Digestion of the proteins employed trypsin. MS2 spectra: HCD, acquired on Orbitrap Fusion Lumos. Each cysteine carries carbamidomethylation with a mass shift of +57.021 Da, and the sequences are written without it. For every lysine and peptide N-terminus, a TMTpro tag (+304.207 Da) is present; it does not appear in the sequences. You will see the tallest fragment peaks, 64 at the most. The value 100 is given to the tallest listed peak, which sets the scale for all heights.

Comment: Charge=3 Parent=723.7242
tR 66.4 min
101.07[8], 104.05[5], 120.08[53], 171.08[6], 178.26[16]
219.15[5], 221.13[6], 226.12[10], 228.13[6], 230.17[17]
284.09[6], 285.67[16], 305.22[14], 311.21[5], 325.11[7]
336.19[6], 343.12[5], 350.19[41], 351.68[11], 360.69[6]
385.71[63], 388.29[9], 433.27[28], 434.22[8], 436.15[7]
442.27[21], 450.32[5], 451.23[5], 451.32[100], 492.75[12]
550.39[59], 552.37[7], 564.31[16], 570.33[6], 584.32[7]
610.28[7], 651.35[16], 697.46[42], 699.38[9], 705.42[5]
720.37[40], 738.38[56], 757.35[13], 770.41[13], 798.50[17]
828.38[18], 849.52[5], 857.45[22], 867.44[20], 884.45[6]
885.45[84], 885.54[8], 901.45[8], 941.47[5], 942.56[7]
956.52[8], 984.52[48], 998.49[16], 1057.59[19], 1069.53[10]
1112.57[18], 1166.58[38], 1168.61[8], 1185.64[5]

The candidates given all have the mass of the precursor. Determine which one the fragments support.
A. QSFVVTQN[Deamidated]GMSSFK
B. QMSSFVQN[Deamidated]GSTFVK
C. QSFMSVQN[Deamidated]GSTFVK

B; QMSSFVQN[Deamidated]GSTFVK. b and y ions that find a matching peak: 2 for A, 15 for B and 12 for C.

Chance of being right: 99%
Annotation: 101.07: immonium Q, 104.05: immonium M, 120.08: immonium F, 228.13: internal VQ, 305.22: whole tag, 433.27: b1+, 451.32: y1+, 550.39: y2+, 564.31: b2+, 584.32: y8-H2O++, 651.35: b3+, 697.46: y3+, 720.37: b4-H2O+, 738.38: b4+, 798.50: y4+, 857.45: a5+, 867.44: b5-H2O+, 885.45: b5+, 885.54: y5+, 942.56: y6+, 956.52: a6+, 984.52: b6+, 1057.59: y7+, 1112.57: b7+, 1185.64: y8+